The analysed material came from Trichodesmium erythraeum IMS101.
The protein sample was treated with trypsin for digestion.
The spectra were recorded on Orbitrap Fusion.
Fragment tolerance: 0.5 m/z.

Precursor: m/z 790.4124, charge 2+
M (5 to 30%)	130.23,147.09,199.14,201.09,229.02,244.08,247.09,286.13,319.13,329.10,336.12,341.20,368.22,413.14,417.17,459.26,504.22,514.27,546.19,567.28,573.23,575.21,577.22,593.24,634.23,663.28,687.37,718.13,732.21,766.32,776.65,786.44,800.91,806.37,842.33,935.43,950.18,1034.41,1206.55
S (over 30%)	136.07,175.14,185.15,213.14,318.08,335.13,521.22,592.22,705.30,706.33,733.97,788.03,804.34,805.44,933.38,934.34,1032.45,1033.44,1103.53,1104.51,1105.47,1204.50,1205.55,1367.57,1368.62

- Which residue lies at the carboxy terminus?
  That is arginine (R).

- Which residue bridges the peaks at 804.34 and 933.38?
  Delta = 129.04; match: glutamate (E) (residue mass 129.04).

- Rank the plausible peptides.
  IVYTAVEVLAGEC[Carbamidomethyl]R
Confidence: 0.99
Next best: none

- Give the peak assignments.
  933.38 = y8, 592.22 = y5, 705.30 = y6, 521.22 = y4, 804.34 = y7, 213.14 = b2, 185.15 = a2, 1204.50 = y11, 1103.53 = y10, 1205.55 = y11 isotope, 1032.45 = y9, 1367.57 = y12, 1368.62 = y12 isotope, 934.34 = y8 isotope, 136.07 = imm. Y, 318.08 = y2-NH3, 335.13 = y2, 733.97 = y13 2+, 175.14 = y1, 805.44 = y7 isotope, 786.44 = y7-H2O, 459.26 = b4-H2O, 687.37 = y6-H2O, 593.24 = y5 isotope, 504.22 = y4-NH3, 575.21 = y5-NH3